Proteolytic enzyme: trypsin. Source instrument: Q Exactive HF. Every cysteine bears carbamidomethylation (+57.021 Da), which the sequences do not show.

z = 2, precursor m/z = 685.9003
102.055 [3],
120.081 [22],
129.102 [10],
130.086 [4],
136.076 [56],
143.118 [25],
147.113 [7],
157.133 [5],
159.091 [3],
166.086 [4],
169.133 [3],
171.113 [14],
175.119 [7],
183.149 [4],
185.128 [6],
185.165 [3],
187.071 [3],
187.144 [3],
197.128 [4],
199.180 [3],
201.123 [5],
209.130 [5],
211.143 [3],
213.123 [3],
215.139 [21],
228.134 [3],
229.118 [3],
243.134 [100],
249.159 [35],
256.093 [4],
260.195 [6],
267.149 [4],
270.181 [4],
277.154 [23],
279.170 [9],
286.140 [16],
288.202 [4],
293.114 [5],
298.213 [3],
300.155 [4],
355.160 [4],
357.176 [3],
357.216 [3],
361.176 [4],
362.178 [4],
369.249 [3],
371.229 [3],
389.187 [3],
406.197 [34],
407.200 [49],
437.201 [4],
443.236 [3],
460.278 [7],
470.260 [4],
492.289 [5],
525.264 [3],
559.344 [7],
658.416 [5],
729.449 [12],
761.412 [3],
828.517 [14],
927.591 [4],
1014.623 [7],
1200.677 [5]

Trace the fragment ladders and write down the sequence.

The uncharged mass of the precursor at m/z 685.9003 (2+) is 1369.786 Da.

y series, C-terminal residue first, counted from water plus a proton (19.018):
y1 147.113: +128.095 = K
y2 260.195: +113.082 = L/I
y4 460.278: +200.083 = a gap, perhaps A + E
y5 559.344: +99.066 = V
y6 658.416: +99.072 = V
y7 729.449: +71.033 = A
y8 828.517: +99.068 = V
y9 927.591: +99.074 = V
y10 1014.623: +87.032 = S
y12 1200.677: +186.054 = a gap, perhaps A + D, or E + G
Going from the last y ion to the whole peptide (MH+): 170.12 = a gap, perhaps A + V, or G + L/I

b ions read from the N-terminal end; the starting point is a proton (1.007):
b2 171.113: +170.106 = a gap, perhaps A + V, or G + L/I
b3 286.140: +115.027 = D
b4 357.176: +71.036 = A

Result: {170.106}DASVVAVV{200.083}LK, incomplete where a mass is shown. Each L may be isoleucine.

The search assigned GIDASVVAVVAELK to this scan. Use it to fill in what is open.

Gap 170.106 -> GI (170.106)
Gap 200.083 -> AE (200.080)
Its calculated mass is 1369.782 Da, and the precursor gives 1369.786.

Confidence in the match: 99%
Fragment annotation: 102.055: imm(E) | 129.102: y1-H2O | 130.086: y1-NH3 | 143.118: a2 | 147.113: y1 | 171.113: b2 | 260.195: y2 | 270.181: internal VVA | 286.140: b3 | 300.155: internal IDA | 357.176: b4 | 357.216: internal ASVV | 369.249: internal VVAV | 371.229: y3-H2O | 460.278: y4 | 525.264: b6-H2O | 559.344: y5 | 658.416: y6 | 729.449: y7 | 828.517: y8 | 927.591: y9 | 1014.623: y10 | 1200.677: y12